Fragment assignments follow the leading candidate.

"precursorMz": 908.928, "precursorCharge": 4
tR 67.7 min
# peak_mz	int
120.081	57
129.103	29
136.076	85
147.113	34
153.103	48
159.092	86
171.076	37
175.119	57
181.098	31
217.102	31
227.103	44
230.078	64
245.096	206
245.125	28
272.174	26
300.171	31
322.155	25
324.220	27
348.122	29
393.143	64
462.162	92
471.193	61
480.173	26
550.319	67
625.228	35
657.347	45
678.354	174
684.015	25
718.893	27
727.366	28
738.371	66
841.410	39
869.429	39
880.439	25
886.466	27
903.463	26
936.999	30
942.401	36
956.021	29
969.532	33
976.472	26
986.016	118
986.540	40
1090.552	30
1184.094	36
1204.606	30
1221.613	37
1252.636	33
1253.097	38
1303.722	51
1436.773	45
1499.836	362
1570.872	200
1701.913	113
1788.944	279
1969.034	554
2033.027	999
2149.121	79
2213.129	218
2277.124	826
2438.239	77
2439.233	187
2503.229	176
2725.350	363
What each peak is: y(1) +R 175.119, y(13) 1499.836, y(14) +A 1570.872, y(15) +M 1701.913, y(16) +S 1788.944, y(18) +PM[Oxidation] 2033.027, y(18) 3+ 678.354, y(19) 3+ +M[Oxidation] 727.366, y(20) +P 2277.124, y(22) +PE 2503.229, b(2) +ND 230.078, b(3) +Y 393.143, b(4) +S 480.173, b(7) +YWL 942.401, y(2)-NH3 245.125, y(16)-NH3 2+ 886.466, y(18)-CH4SO 1969.034, y(20)-CH4SO 2213.129, y(22)-CH4SO 2439.233, b(4)-H2O 462.162, b(5)-H2O 625.228, internal PM[Oxidation]-CO 217.102, internal PE 227.103, internal PM[Oxidation] 245.096, internal WL-CO 272.174, internal WL 300.171, internal PEPM[Oxidation] 471.193, imm F 120.081, imm Y 136.076, imm W 159.092
Top candidate: NDYSYWLSTPEPM[Oxidation]PM[Oxidation]SMAPITGENIRPFISR
Match confidence: 70%
Could also be: NDYSYWLSTPEPM[Oxidation]PMSM[Oxidation]APITGENIRPFISR [10%]; NDYSYWLSTPEPMPM[Oxidation]SM[Oxidation]APITGENIRPFISR [5%]

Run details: This sample is of Homo sapiens origin. The sample: material: laser-microdissected glomeruli (FFPE kidney biopsy). Proteolytic enzyme: trypsin.